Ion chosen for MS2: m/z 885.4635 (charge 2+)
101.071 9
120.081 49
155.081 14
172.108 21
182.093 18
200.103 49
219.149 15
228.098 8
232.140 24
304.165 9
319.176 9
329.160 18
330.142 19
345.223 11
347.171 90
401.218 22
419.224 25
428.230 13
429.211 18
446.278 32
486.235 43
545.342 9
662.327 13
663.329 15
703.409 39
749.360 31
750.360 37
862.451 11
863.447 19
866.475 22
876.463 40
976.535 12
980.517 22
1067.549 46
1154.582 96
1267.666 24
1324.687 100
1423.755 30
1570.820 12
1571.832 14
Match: QAFVGLSSNYGTVTLGR, probability 0.99
Mods: none
Molecular formula: C78H124N22O25
Matched intensity: 77%
Backbone bonds with an ion: 12 of 16
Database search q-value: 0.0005
Protein: Gram-negative porin family protein (C7S16_4440, A0AAW9CL64)
Protein positions: 101-117
Observed mass: 1768.912 Da
Peak assignments:
101.071 9 a1
120.081 49 immonium F
155.081 14 ?
172.108 21 a2
182.093 18 b2-H2O
200.103 49 b2
219.149 15 ?
228.098 8 ?
232.140 24 y2
304.165 9 internal FVG
319.176 9 a3
329.160 18 b3-H2O
330.142 19 b3-NH3
345.223 11 y3
347.171 90 b3
401.218 22 ?
419.224 25 ?
428.230 13 b4-H2O
429.211 18 b4-NH3
446.278 32 ?
486.235 43 b5-NH3
545.342 9 y5
662.327 13 ?
663.329 15 ?
703.409 39 y7
749.360 31 ?
750.360 37 ?
862.451 11 ?
863.447 19 ?
866.475 22 y8
876.463 40 prec-H2O(2+)
976.535 12 ?
980.517 22 y9
1067.549 46 y10
1154.582 96 y11
1267.666 24 y12
1324.687 100 y13
1423.755 30 y14
1570.820 12 y15
1571.832 14 y15+i

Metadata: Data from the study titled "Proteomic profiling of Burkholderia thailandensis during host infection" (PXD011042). The study's record names Homo sapiens and Burkholderia thailandensis. The sample: extract: total lysate (input); fraction: gel band 9. Proteins were proteolysed with trypsin. The data come from Q Exactive.